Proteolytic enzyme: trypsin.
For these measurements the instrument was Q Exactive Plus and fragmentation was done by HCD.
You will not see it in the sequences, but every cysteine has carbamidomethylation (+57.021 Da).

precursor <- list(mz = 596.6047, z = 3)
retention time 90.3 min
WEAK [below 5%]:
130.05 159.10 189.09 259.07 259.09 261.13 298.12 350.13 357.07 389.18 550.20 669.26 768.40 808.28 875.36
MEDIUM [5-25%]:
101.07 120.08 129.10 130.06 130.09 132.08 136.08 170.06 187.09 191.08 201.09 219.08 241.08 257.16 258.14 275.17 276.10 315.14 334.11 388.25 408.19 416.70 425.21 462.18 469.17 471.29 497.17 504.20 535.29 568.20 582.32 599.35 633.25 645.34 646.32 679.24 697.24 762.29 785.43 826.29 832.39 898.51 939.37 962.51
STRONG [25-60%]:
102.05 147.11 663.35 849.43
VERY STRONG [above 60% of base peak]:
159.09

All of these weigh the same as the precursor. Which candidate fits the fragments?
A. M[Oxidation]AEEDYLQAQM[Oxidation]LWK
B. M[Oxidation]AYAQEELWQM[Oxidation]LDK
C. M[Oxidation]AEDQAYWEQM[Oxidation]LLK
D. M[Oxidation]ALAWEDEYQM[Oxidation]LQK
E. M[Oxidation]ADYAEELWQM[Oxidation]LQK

M[Oxidation]ADYAEELWQM[Oxidation]LQK, candidate E. Matching b and y ions: 2 for A, 2 for B, 2 for C, 6 for D and 16 for E.

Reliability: secure
Assigned peaks: imm. Q = 101.07, imm. E = 102.05, y1-H2O = 129.10, y1-NH3 = 130.09, imm. Y = 136.08, y1 = 147.11, imm. W = 159.09, a2 = 191.08, internal AE = 201.09, b2 = 219.08, y2-H2O = 257.16, y2-NH3 = 258.14, internal M[Oxidation]L = 261.13, y2 = 275.17, internal QM[Oxidation] = 276.10, internal WQ = 315.14, b3 = 334.11, internal ADY = 350.13, y3 = 388.25, internal QM[Oxidation]L = 389.18, y6-NH3^2 = 416.70, y6^2 = 425.21, internal WQM[Oxidation] = 462.18, a4 = 469.17, y4-CH4SO = 471.29, b4 = 497.17, b5-CH4SO = 504.20, y4 = 535.29, b5 = 568.20, y5-CH4SO = 599.35, b6-CH4SO = 633.25, y10^2 = 646.32, y5 = 663.35, a6 = 669.26, b6-H2O = 679.24, b6 = 697.24, b7-CH4SO = 762.29, y6-CH4SO = 785.43, b7-H2O = 808.28, b7 = 826.29, y6-NH3 = 832.39, y6 = 849.43, y7-CH4SO = 898.51, b8 = 939.37, y7 = 962.51